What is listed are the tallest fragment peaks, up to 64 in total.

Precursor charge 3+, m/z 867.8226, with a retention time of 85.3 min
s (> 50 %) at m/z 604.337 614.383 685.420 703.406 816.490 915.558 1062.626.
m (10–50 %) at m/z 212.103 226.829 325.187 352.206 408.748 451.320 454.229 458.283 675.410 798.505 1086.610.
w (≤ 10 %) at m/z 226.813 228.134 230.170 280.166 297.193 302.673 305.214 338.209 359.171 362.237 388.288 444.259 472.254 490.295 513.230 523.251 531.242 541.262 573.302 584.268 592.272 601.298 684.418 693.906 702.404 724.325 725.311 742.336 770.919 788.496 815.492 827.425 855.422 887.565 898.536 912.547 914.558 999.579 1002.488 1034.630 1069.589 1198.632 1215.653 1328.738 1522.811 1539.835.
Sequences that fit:
#1 (+304.21)-GGANVLVFPNLESSNIAYK(+304.21) (prob. 99%)
Modifications: a TMTpro tag on the N-terminus and a TMTpro tag on K19
Mass error: +0.0 ppm
Cleavages seen: 16 of 18
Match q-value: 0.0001
Explained peaks: b(7) 915.558, b(5) 703.406, y(3) 685.420, b(6) 816.490, y(2) 614.383, b(4) 604.337, b(8) 1062.626, y(1) 451.320, int(PN) 212.103, int(PNLE) 454.229, y(4) 798.505, int(PNL) 325.187, y(7) 1086.610, a(5) 675.410, y(5) 912.547, y(6) 999.579, y(8) 1215.653, y(11) 1539.835, a(8) 1034.630, int(FPN) 359.171, b(3) 490.295, a(7) 887.565, int(PNLES) 541.262, a(6) 788.496, int(FPNL) 472.254, cleaved tag 305.214, int(NL) 228.134, y(11)-NH3 1522.811, b(7)-NH3 898.536, y(8)-NH3 1198.632, y(9) 1328.738, y(7)-NH3 1069.589, b(1) 362.237

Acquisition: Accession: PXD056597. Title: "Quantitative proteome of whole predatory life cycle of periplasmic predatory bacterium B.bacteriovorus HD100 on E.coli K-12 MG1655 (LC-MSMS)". Taxonomy: Bdellovibrio bacteriovorus HD100. Proteins were subjected to digestion with trypsin. Acquisition was done on Orbitrap Fusion Lumos.